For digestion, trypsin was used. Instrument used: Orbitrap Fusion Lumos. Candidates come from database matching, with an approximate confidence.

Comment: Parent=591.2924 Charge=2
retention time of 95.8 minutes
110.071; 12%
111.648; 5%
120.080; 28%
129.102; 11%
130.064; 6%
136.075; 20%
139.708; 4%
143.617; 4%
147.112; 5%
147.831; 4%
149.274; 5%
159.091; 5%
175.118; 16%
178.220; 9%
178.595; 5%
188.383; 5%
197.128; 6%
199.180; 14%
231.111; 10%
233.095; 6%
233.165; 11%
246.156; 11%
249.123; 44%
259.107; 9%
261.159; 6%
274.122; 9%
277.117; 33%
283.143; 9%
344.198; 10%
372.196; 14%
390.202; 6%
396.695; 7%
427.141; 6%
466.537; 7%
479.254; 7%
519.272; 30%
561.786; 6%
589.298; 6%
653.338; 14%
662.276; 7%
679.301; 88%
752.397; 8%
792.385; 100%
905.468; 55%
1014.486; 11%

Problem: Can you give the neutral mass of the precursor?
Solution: 1180.570 Da; that is (m/z − 1.00728) times 2.

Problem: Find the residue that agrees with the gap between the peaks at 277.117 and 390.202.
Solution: Delta = 113.085; match: leucine or isoleucine (L/I) (residue mass 113.084).

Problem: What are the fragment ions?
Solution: y1 (175.118) | y2 (246.156) | y4 (519.272) | y5 (679.301) | y6 (792.385) | y6 2+ (396.695) | y7 (905.468) | b2 (277.117) | b3 (390.202) | y5-NH3 (662.276) | b2-H2O (259.107) | b3-H2O (372.196) | a2 (249.123) | internal FI-CO (233.165) | internal FI (261.159) | internal LC(+57.02) (274.122) | immonium F (120.080)

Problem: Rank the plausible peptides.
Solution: EFILC(+57.02)C(+57.02)LAR, 99%

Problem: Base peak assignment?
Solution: The peak at m/z 792.385 belongs to y6, i.e. the last 6 residues (LCCLAR), charge 1+.

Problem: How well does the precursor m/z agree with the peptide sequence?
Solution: The mass error is -2.6 ppm, as the calculated m/z is 591.2939.

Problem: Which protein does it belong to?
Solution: Nuclear receptor-binding protein 2 (NRBP2, Q9NSY0), residues 281 to 289.

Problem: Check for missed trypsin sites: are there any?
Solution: None present.